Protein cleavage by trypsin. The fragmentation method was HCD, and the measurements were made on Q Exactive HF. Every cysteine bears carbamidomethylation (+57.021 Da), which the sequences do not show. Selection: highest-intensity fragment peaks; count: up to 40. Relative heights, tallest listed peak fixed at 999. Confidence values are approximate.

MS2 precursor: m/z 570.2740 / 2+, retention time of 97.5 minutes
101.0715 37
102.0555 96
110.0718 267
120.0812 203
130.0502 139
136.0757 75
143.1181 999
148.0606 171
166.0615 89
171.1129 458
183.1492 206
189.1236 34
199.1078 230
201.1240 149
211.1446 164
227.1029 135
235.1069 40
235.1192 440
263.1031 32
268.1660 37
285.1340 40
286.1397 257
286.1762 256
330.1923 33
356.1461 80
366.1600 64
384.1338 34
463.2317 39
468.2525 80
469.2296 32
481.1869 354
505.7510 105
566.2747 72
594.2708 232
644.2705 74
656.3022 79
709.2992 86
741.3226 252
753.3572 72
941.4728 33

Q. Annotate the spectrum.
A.
| m/z | ion |
|---|---|
| 143.12 | a2 |
| 171.11 | b2 |
| 235.12 | PH internal |
| 481.19 | PHMD internal |
| 110.07 | Imm-H |
| 286.14 | b3 |
| 741.32 | y6 |
| 594.27 | PHMDI internal |
| 183.15 | IP-CO internal |
| 148.06 | y1 |
| 211.14 | IP internal |
| 130.05 | y1-H2O |
| 102.06 | Imm-E |
| 644.27 | y5 |
| 366.16 | PHM internal |
| 463.23 | DIPH internal |
| 384.13 | HMD internal |

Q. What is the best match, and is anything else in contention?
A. AVDIPHMDIE
Assignment confidence: 99%

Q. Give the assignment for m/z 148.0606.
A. You are looking at y1 at m/z 148.0606, which corresponds to the last residue (E), charge 1+.

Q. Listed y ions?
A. y1, y5 and y6.